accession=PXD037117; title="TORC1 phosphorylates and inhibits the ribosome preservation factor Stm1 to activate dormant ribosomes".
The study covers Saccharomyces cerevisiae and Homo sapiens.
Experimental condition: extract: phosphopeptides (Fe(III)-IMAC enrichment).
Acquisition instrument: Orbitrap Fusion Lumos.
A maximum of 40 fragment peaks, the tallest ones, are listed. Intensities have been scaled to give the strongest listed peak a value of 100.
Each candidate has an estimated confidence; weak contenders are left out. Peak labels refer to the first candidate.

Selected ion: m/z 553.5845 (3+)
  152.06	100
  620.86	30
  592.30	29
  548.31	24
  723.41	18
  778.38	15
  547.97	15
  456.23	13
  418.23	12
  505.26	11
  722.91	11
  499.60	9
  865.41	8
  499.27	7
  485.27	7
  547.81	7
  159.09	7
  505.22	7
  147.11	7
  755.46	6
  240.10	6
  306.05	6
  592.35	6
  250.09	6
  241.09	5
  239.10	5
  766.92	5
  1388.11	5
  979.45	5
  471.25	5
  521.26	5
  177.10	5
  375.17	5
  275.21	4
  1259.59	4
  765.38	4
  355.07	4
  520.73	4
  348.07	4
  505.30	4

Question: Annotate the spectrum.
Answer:
y(1): 147.11
W immonium: 159.09
y(4): 418.23
b(4)-H3PO4: 485.27
y(5): 505.26
y(6): 592.30
y(7): 778.38
y(8): 865.41
y(9): 979.45

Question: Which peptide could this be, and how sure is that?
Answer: RKS(ph)MPNSWSSPSSK (prob. 0.95)